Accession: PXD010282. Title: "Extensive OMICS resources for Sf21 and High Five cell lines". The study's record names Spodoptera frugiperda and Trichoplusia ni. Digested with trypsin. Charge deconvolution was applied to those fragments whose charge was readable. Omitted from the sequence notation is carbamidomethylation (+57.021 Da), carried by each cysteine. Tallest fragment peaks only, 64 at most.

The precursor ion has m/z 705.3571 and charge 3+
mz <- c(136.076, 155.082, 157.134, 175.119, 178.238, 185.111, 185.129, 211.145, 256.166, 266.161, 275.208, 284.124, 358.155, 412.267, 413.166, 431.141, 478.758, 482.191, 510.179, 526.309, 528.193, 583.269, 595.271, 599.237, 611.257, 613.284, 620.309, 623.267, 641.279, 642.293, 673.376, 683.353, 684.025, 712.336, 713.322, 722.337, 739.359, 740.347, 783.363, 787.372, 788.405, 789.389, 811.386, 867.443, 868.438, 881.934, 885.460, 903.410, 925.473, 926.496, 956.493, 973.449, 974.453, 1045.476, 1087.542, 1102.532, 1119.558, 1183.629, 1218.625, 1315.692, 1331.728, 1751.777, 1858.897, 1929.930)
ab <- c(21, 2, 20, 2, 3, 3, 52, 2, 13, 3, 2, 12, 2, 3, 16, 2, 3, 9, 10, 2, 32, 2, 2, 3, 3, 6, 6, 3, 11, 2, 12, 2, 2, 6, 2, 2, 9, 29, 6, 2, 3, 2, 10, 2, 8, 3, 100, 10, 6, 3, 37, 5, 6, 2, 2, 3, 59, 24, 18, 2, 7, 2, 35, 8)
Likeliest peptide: IAAPGEEDIVYAPDFNHKK
Confidence: near certain
PTMs: none
Elemental formula: C96H144N24O30
Precursor mass error: +0.7 ppm
Matched intensity: 70%
Cleavages seen: 11 of 18
Order not fixed by the main ion series: I1-A2, P4-I9
Peak identities: y2 = 275.208, y3 = 412.267, y4 = 526.309, y5 = 673.376, y6 = 788.405, y7 = 885.460, y8 = 956.493, y9 = 1119.558, y10 = 1218.625, y16 = 1858.897, y17 = 1929.930, b2 = 185.129, b3 = 256.166, y7-H2O = 867.443, y7-NH3 = 868.438, y9-NH3 = 1102.532, a2 = 157.134, internal PG = 155.082, internal HK = 266.161, internal PGE = 284.124, internal PGEE = 413.166, internal GEED = 431.141, internal PGEED = 528.193, internal PDFNH = 611.257, internal PGEEDI = 641.279, Y immonium = 136.076